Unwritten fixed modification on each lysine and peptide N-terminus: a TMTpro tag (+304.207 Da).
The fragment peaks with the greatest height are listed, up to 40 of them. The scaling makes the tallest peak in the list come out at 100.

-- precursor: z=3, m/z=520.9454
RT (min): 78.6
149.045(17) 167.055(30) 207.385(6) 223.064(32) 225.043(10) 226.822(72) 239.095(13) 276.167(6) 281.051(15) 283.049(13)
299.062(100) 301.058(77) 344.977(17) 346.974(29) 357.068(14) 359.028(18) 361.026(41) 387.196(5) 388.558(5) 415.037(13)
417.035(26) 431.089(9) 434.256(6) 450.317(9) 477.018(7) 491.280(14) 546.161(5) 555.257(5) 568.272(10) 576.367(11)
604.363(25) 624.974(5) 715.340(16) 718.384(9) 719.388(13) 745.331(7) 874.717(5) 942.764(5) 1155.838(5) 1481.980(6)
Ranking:
1) EGLLEFYETR | highly likely
Modifications: only the fixed ones
Molecular formula: C65[13C]7H110N14[15N]2O22
Monoisotopic mass: 1559.8156 Da
Precursor mass error: -0.8 ppm
Protein: 5-formyltetrahydrofolate cyclo-ligase (Bd1186, Q6MNQ4)
Residues: 81-90
Order taken from the database: L4-E5, Y7-E8, T9-R10
Fragment assignments:
604.363 b3
715.340 y5
491.280 b2
576.367 a3
568.272 y4
276.167 y2
434.256 b1
387.196 y3-18

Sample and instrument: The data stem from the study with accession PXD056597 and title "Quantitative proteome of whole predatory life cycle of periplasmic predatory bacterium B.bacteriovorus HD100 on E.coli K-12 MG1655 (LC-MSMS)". The sample under study is from Bdellovibrio bacteriovorus HD100. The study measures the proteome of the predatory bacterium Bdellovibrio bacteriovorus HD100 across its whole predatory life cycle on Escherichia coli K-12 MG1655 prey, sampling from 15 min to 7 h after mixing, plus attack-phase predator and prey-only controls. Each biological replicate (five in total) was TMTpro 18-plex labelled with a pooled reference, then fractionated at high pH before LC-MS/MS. Cleavage enzyme: trypsin. Note that the instrument was Orbitrap Fusion Lumos.